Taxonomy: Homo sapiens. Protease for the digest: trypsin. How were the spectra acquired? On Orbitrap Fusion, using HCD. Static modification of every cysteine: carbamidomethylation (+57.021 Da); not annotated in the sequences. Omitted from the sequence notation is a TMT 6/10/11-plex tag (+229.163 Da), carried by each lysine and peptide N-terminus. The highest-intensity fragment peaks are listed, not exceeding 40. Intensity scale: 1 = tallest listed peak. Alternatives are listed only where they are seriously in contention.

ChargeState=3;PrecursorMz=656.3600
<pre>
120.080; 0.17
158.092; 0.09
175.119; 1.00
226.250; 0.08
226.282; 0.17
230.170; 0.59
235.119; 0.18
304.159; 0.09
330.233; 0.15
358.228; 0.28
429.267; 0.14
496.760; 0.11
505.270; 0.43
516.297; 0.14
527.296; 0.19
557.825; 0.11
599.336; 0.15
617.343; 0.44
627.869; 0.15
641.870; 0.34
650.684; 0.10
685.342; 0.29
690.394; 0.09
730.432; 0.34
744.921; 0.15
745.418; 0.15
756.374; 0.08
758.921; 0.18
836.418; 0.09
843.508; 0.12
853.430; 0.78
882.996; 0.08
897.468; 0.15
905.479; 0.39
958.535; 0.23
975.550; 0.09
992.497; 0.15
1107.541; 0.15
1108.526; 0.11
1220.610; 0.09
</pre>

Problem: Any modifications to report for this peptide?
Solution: None.

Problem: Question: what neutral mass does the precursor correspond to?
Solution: The neutral mass is 1966.058 Da, from (m/z − 1.00728) × 3.

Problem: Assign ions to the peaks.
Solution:
ion	m/z
y1 +R	175.119
y2 +E	304.159
y5 +PHF	685.342
y6 +A	756.374
y7 +P	853.430
y8++ +R	505.270
b1 +Q	358.228
b2 +A	429.267
b3 +S	516.297
b4 +T	617.343
b5 +L	730.432
b6 +I	843.508
b7 +D	958.535
b8++ +R	557.825
b10++ +PA	641.870
b11++ +P	690.394
b12++ +H	758.921
y1-NH3	158.092
y8-NH3	992.497
y8-NH3++	496.760
y9-NH3	1107.541
y10-NH3	1220.610
b4-H2O	599.336
a1	330.233
parent-NH3+++	650.684
internal-PH	235.119
imm F	120.080
intact tag	230.170

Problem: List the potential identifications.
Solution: QASTLIDRPAPHFER
Estimated confidence: secure